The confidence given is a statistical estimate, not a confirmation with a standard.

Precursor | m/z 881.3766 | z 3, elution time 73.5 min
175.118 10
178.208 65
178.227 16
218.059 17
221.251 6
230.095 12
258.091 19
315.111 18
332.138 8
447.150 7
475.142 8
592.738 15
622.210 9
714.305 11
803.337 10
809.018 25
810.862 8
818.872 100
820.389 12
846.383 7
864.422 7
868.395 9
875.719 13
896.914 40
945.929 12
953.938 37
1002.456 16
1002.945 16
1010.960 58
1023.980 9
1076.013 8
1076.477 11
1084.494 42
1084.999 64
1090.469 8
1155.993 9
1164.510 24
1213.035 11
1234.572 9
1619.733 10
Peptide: C[+57.0215]GPC[+57.0215]FNNGVPILEGTSC[+57.0215]RC[+57.0215]QC[+57.0215]R, very strong
Modified residues: carbamidomethylation on C1, carbamidomethylation on C4, carbamidomethylation on C17, carbamidomethylation on C19 and carbamidomethylation on C21; Molecular formula: C104H168N36O35S5; Share of listed intensity explained: 68%; Backbone bonds with an ion: 11 of 21
Marked peaks: y1 at 175.118, y9^2 at 592.738, y13^2 at 818.872, y14^2 at 868.395, y15^2 at 896.914, y16^2 at 953.938, y17^2 at 1010.960, y18^2 at 1084.494, y19^2 at 1164.510, y20^2 at 1213.035, y20^3 at 809.018, b2 at 218.059, b3 at 315.111, b4 at 475.142, b5 at 622.210, b19^2 at 1090.469, y19-NH3^2 at 1155.993, a4 at 447.150, PC[+57.0215]-CO internal at 230.095, PC[+57.0215] internal at 258.091, y18^2 iso1 at 1084.999

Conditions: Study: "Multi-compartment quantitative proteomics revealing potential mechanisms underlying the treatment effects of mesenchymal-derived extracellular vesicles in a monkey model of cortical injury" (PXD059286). In terms of species, the sample is from Macaca mulatta. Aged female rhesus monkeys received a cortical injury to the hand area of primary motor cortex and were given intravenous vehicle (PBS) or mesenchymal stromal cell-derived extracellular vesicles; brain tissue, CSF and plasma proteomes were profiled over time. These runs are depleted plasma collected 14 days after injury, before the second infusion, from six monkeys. Sample conditions: material: depleted plasma; health: cortical injury of primary motor cortex; time: 14 days after injury (before second infusion). Protein digestion was performed with trypsin. Instrument: Orbitrap Fusion Lumos; fragmentation: HCD.